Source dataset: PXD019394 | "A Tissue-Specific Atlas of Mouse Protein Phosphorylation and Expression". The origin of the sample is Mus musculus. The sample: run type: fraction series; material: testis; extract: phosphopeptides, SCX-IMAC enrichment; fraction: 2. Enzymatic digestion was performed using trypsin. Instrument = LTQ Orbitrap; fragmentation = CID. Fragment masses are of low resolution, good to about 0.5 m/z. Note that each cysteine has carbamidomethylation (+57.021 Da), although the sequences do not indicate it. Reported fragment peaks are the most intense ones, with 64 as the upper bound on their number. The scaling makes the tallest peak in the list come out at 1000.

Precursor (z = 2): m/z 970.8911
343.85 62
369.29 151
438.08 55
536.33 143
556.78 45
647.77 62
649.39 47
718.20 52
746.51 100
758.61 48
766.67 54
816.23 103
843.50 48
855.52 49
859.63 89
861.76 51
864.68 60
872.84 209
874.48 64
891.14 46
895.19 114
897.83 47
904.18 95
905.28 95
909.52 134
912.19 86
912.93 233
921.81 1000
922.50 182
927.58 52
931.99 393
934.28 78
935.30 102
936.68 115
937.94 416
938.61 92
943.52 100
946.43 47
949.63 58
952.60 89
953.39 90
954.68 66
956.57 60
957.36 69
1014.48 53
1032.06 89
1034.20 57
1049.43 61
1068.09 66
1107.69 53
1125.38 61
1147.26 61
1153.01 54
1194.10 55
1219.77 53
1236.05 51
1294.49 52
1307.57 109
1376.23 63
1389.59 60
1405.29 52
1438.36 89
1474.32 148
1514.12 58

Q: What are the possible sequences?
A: LSQSSYQDSES(ph)LS(ph)PPR
ID confidence: good
Close rivals: LSQSSYQDS(ph)ESLS(ph)PPR, speculative
Same sequence; the site is what is uncertain.

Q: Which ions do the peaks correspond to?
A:
369.29: y3
438.08: y4-98
536.33: y4
718.20: y6-98
816.23: y6
909.52: b8
921.81: parent-98^2
934.28: y8-98
1014.48: y8-18
1049.43: y9-98
1125.38: b10
1147.26: y9
1307.57: b12-98
1438.36: y11

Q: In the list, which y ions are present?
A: y3, y4, y6, y9 and y11.

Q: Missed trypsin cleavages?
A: No missed sites.

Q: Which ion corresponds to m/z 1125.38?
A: The peak at m/z 1125.38 comes from b10, that is, the first 10 residues (LSQSSYQDSE), charge 1+.